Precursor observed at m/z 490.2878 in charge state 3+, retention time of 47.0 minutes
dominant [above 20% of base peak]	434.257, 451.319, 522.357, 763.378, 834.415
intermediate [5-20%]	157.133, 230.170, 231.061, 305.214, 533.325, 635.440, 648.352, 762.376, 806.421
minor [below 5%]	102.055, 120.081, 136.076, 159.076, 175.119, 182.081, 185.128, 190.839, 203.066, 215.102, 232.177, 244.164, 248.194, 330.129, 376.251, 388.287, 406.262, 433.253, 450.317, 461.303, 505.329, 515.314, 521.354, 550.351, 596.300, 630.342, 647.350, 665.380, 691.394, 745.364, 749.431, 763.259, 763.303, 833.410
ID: (tmtpro)-EVDDAIAK(tmtpro), probability 0.99
Modified residues: a TMTpro tag on the N-terminus and a TMTpro tag on K8; Molecular formula: C52[13C]14H111N11[15N]4O21; Calculated mass: 1467.8430 Da; Precursor error: -1.0 ppm; Backbone bonds with an ion: 7 of 7; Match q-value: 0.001; Residues whose order the peaks leave open: none
Assignments: 763.378 is b4, 522.357 is y2, 834.415 is b5, 451.319 is y1, 434.257 is b1, 648.352 is b3, 533.325 is b2, 305.214 is intact tag, 806.421 is a5, 635.440 is y3, 231.061 is internal-DD, 157.133 is internal-AI-CO, 406.262 is a1, 330.129 is internal-VDD, 515.314 is b2-H2O, 215.102 is internal-VD, 505.329 is a2, 185.128 is internal-AI, 745.364 is b4-H2O, 630.342 is b3-H2O, 203.066 is internal-DD-CO, 102.055 is immonium E

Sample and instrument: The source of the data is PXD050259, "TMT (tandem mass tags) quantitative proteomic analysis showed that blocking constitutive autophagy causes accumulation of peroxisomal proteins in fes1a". The sample analysed here came from Arabidopsis thaliana. The sample: material: seedlings; medium: MS solid medium. For digestion, trypsin was used. Run on Q Exactive HF, fragmented with HCD.